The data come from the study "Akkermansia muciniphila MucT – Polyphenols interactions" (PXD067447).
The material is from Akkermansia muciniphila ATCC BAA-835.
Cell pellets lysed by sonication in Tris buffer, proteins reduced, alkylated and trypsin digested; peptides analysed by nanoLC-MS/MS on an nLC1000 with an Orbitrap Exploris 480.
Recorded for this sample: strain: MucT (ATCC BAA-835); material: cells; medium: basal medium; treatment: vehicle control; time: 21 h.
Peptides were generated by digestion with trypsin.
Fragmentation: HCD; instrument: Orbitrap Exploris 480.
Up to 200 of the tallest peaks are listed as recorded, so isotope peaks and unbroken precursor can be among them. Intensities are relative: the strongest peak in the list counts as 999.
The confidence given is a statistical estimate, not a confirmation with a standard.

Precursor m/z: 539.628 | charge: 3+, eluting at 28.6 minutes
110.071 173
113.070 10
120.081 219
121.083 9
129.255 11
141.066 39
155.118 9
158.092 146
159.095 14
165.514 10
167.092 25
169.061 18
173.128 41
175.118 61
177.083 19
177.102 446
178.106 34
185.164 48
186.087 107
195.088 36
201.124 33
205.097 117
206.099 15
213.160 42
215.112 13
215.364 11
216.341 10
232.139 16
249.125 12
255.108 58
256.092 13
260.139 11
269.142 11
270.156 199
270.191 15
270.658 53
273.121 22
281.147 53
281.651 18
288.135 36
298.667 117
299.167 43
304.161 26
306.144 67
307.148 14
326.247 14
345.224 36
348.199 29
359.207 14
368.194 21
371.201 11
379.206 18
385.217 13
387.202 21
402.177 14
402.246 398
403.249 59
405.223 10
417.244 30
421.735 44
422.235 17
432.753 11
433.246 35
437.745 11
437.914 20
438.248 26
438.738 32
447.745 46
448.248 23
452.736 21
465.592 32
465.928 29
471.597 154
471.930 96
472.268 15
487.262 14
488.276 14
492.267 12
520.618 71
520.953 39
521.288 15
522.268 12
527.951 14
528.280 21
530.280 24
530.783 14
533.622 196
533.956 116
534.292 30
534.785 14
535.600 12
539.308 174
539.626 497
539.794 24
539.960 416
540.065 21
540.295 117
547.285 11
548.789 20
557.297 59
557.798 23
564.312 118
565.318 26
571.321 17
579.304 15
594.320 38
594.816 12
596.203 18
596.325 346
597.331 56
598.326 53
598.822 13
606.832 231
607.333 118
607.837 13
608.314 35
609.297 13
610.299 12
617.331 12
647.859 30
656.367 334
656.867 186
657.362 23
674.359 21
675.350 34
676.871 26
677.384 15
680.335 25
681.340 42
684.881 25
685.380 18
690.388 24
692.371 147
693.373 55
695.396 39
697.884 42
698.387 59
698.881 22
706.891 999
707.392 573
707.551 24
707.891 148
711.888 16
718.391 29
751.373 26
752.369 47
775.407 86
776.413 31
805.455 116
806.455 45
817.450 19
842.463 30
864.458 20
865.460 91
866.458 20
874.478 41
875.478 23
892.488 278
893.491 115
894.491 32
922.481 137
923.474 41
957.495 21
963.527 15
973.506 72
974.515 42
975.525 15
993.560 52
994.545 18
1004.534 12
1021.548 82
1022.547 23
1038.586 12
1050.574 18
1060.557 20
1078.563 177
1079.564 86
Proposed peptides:
#1 GFTVVRDFVGHGIGR | 0.99
Modified residues: none | Monoisotopic mass: 1615.8583 Da | Matched intensity: 73% | Protein: Methionine aminopeptidase (map, B2UQN2) | Residues: 161-175 | Species: Akkermansia muciniphila
Identified fragments: y1 175.118, y2 232.139, y3 345.224, y4 402.246, y5(2+) 270.156, y6 596.325, y6(2+) 298.667, y7 695.396, y7(2+) 348.199, y8 842.463, y8(2+) 421.735, y9 957.495, y10(2+) 557.297, y11(2+) 606.832, y12(2+) 656.367, y12(3+) 437.914, y13(2+) 706.891, y13(3+) 471.597, y14(3+) 520.618, b2 205.097, b3 306.144, b7 775.407, b8 922.481, b9 1021.548, b10 1078.563, b11(2+) 608.314, y1-17 158.092, y2-17 215.112, y4-17 385.217, y6-17 579.304, y10-17(2+) 548.789, y11-17(2+) 598.326, y12-17(2+) 647.859, y13-18(2+) 697.884, b3-18 288.135, b4-18 387.202, b7-18(2+) 379.206, b8-18(2+) 452.736, b10-18 1060.557, a2 177.102, a10 1050.574, p-18(3+) 533.622, p(3+) 539.626, int. GH-28 167.092, int. TV-28 173.128, int. GH 195.088, int. TV 201.124, int. FT 249.125, int. VRD 371.201, Imm-H 110.071, Imm-F 120.081, Imm-F isotope 121.083, y1-17 isotope 159.095, a2 isotope 178.106, b2 isotope 206.099, y5(2+) isotope 270.658, y6(2+) isotope 299.167, b3 isotope 307.148, y4 isotope 403.249, y8(2+) isotope 422.235, y12(3+) isotope 438.248, y13(3+) isotope 471.930, y13(3+) 2nd isotope 472.268, y14(3+) isotope 520.953, y14(3+) 2nd isotope 521.288, p-18(3+) isotope 533.956, p-18(3+) 2nd isotope 534.292, p(3+) isotope 539.960, p(3+) 2nd isotope 540.295, y10(2+) isotope 557.798, y6 isotope 597.331, y11-17(2+) isotope 598.822, y11(2+) isotope 607.333, y11(2+) 2nd isotope 607.837, y12(2+) isotope 656.867, y13-18(2+) isotope 698.387, y13(2+) isotope 707.392, y13(2+) 2nd isotope 707.891, b7 isotope 776.413, b9 isotope 1022.547, b10 isotope 1079.564
Looks chimeric with: NASLQFLER, 2+, precursor 539.29. Ions: b2 186.087, b3 273.121, y2 304.161, y3 417.244, y4 564.312, y5 692.371, y6 805.455, y7 892.488, y8 963.527